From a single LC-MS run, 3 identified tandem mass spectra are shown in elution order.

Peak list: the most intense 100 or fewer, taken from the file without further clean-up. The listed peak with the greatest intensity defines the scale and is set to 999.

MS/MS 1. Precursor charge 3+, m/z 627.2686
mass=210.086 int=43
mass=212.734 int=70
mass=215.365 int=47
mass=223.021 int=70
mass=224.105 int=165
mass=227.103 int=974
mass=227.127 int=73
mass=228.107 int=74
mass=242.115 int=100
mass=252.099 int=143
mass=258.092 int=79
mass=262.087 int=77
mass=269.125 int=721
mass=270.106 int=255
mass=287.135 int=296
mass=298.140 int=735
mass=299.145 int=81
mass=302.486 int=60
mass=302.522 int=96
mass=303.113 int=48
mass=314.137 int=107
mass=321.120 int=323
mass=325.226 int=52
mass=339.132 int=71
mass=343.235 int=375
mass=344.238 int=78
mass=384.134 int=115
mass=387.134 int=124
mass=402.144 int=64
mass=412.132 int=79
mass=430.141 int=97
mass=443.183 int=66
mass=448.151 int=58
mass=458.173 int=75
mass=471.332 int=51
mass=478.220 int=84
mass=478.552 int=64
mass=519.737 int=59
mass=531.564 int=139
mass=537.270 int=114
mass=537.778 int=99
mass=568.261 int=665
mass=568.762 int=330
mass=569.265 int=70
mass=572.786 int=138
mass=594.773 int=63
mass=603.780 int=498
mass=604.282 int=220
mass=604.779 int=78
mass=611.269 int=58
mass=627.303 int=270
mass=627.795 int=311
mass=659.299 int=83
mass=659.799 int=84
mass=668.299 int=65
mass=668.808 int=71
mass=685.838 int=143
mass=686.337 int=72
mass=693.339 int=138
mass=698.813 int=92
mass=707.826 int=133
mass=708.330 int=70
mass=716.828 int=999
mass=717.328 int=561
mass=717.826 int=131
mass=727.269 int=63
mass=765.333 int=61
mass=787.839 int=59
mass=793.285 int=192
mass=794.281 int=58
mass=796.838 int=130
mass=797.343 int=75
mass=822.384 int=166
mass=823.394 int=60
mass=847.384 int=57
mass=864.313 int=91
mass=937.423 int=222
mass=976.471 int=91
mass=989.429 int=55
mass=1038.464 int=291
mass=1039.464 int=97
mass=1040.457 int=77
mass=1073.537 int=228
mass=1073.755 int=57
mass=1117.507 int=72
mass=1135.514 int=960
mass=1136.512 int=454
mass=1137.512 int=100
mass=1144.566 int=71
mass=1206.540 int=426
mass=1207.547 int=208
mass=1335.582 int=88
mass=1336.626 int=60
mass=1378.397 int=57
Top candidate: EGTC[+57.0215]PEAPTDEC[+119.0041]KPVK
Estimated confidence: strong, 90%
Lower-ranked matches: n/a
Neutral mass: 1878.784 Da
Assignments: y3 = 343.235, y4 = 471.332, y5 = 693.339, y6 = 822.384, y7 = 937.423, y8 = 1038.464, y8++ = 519.737, y9 = 1135.514, y9++ = 568.261, y10 = 1206.540, y10++ = 603.780, y11 = 1335.582, y11++ = 668.299, y12++ = 716.828, y13++ = 796.838, y13+++ = 531.564, b4 = 448.151, y3-H2O = 325.226, y9-H2O = 1117.507, y10-H2O++ = 594.773, y11-H2O++ = 659.299, y11-NH3++ = 659.799, y12-H2O++ = 707.826, y13-H2O++ = 787.839, b3-H2O = 270.106, b4-H2O = 430.141, b7-H2O = 727.269, int PE = 227.103, int C[+57.0215]P = 258.092, int TC[+57.0215] = 262.087, int PEA = 298.140, int PTD = 314.137, int C[+57.0215]PE = 387.134, int C[+57.0215]PEA = 458.173, int PEAPTD = 611.269, int PTDEC[+119.0041]K = 793.285, int PE M+1 = 228.107, int PEA M+1 = 299.145, y3 M+1 = 344.238, y9++ M+1 = 568.762, y9++ M+2 = 569.265, y10++ M+1 = 604.282, y10++ M+2 = 604.779, y12-H2O++ M+1 = 708.330, y12++ M+1 = 717.328, y12++ M+2 = 717.826, int PTDEC[+119.0041]K M+1 = 794.281, y13++ M+1 = 797.343, y6 M+1 = 823.394, y8 M+1 = 1039.464, y9 M+1 = 1136.512, y9 M+2 = 1137.512, y10 M+1 = 1207.547

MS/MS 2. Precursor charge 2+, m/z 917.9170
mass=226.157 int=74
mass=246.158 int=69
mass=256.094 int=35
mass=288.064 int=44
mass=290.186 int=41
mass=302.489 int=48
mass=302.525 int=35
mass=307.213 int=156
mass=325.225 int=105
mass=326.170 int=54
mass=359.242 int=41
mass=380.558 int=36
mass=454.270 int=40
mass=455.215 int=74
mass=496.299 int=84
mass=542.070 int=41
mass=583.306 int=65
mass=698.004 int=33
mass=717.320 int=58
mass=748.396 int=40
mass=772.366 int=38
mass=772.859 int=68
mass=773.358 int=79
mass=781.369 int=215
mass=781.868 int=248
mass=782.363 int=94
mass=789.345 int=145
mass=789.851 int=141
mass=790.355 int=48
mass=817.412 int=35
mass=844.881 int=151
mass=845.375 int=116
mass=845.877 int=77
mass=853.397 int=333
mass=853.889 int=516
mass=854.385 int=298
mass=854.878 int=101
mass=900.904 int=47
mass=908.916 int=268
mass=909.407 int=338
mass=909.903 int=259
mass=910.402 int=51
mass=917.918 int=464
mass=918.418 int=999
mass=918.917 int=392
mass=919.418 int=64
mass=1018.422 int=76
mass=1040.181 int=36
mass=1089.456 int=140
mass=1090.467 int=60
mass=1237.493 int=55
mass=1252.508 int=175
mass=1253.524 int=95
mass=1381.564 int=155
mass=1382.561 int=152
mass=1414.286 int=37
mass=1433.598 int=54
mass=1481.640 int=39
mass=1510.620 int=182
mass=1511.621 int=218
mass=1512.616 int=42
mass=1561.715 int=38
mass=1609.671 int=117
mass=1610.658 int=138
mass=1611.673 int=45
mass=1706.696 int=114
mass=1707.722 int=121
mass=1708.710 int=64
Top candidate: KPVEEYANC[+305.0682]HLAR
Estimated confidence: strong, 90%
Lower-ranked matches: n/a
Neutral mass: 1833.819 Da
Assignments: y2 = 246.158, y3 = 359.242, y4 = 496.299, y6 = 1018.422, y7 = 1089.456, y8 = 1252.508, y9 = 1381.564, y10 = 1510.620, y11 = 1609.671, y12 = 1706.696, b2 = 226.157, b3 = 325.225, b4 = 454.270, b5 = 583.306, b7 = 817.412, b3-H2O = 307.213, prec-H2O++ = 908.916, prec-NH3++ = 909.407, prec++ = 917.918, int PVE = 326.170, int PVEE = 455.215, prec-NH3++ M+1 = 909.903, prec-NH3++ M+2 = 910.402, prec++ M+1 = 918.418, prec++ M+2 = 918.917, prec++ M+3 = 919.418, y7 M+1 = 1090.467, y9 M+1 = 1382.561, y10 M+1 = 1511.621, y10 M+2 = 1512.616

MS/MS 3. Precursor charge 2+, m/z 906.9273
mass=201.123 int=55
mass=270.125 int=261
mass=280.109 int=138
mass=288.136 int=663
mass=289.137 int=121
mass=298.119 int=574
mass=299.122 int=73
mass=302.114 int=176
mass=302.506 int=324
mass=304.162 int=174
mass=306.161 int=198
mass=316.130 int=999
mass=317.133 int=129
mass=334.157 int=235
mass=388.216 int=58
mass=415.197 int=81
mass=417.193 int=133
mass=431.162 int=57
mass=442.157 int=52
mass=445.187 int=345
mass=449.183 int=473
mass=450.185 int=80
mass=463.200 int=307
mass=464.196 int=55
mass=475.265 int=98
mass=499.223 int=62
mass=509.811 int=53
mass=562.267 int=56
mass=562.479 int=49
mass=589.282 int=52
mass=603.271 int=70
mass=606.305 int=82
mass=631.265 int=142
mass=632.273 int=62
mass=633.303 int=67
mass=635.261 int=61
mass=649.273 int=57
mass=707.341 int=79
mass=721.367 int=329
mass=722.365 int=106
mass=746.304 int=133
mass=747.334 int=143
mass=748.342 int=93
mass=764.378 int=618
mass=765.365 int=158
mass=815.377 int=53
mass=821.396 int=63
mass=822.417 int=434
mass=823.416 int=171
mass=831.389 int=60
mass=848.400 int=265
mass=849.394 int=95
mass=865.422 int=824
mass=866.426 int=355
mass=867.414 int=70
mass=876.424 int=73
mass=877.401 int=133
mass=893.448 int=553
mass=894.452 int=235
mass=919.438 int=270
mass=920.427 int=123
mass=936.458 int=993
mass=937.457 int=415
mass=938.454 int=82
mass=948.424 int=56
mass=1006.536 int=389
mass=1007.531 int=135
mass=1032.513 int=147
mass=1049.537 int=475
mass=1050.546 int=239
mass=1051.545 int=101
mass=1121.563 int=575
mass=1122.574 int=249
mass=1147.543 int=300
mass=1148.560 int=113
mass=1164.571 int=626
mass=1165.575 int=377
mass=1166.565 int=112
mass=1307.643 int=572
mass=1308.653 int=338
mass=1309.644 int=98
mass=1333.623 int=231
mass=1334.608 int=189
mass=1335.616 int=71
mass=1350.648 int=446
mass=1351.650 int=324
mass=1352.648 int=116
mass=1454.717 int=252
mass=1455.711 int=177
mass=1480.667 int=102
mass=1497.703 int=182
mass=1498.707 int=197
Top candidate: EWFWDLATGTMK[+43.0058]ER
Estimated confidence: strong, 90%
Lower-ranked matches: n/a
Neutral mass: 1811.840 Da
Assignments: y2 = 304.162, y3 = 475.265, y4 = 606.305, y5 = 707.341, y6 = 764.378, y7 = 865.422, y8 = 936.458, y9 = 1049.537, y10 = 1164.571, y11 = 1350.648, y12 = 1497.703, b2 = 316.130, b3 = 463.200, b4 = 649.273, b6 = 877.401, b7 = 948.424, y4-NH3 = 589.282, y6-NH3 = 747.334, y7-NH3 = 848.400, y8-NH3 = 919.438, y9-NH3 = 1032.513, y10-NH3 = 1147.543, y11-NH3 = 1333.623, y12-NH3 = 1480.667, b2-H2O = 298.119, b3-H2O = 445.187, b4-H2O = 631.265, b5-H2O = 746.304, a2 = 288.136, a6 = 849.394, a7 = 920.427, int WD = 302.114, int WF-CO = 306.161, int WF = 334.157, int WDL = 415.197, int FWD = 449.183, int FWDL = 562.267, int WFWD = 635.261, a2 M+1 = 289.137, b2-H2O M+1 = 299.122, b2 M+1 = 317.133, int FWD M+1 = 450.185, b4-H2O M+1 = 632.273, y6-NH3 M+1 = 748.342, y7 M+1 = 866.426, y8 M+1 = 937.457, y8 M+2 = 938.454, y9 M+1 = 1050.546, y9 M+2 = 1051.545, y10 M+1 = 1165.575, y11 M+1 = 1351.650, y11 M+2 = 1352.648, y12 M+1 = 1498.707

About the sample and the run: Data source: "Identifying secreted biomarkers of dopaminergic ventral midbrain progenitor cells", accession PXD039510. The sample was prepared from Homo sapiens. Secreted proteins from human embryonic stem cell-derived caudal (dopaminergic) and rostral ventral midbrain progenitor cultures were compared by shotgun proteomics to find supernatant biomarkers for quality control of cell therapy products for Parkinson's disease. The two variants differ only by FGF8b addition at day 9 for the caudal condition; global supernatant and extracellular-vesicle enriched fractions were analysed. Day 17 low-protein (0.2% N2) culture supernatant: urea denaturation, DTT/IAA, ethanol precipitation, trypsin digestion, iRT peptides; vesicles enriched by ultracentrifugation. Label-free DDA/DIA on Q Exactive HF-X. Sample details: method: label-free LC-MS/MS, Q Exactive HF-X. The peptides result from digestion with trypsin. Fragmentation was done with HCD.